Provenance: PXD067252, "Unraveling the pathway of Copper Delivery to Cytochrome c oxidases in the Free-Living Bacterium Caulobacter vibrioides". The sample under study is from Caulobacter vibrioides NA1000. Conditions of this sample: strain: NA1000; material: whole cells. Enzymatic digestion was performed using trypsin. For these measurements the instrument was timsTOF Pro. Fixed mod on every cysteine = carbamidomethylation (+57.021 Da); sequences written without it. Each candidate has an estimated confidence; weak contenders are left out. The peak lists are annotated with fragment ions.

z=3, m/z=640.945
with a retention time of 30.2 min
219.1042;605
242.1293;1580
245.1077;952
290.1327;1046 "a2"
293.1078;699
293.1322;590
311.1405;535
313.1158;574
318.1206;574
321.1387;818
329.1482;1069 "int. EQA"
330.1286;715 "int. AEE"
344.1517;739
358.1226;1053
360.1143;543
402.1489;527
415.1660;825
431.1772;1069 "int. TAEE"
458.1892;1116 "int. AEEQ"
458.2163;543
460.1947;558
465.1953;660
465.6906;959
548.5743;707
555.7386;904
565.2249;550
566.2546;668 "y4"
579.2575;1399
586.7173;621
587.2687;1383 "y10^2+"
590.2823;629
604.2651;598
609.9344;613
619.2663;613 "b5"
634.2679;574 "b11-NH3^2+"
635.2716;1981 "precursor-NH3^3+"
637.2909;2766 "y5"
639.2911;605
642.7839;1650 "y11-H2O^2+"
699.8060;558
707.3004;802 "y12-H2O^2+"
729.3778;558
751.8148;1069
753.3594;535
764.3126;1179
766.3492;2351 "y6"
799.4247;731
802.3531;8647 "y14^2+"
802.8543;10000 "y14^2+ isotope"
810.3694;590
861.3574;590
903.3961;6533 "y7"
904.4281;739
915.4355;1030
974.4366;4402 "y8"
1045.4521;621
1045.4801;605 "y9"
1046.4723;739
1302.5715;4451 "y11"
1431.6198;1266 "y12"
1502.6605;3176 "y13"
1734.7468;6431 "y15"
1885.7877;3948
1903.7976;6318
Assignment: WMTAEEQAAHEAEFDR
Confidence: firm, 99%
Modifications: none | Elemental formula: C82H117N23O29S | Matched intensity: 62% | Backbone bonds with an ion: 12 of 15 | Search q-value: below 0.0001 | Protein match: Uncharacterized protein (CCNA_00318, A0A0H3C499) | Residues: 86-101 | Residues the ladder does not order: E13-R16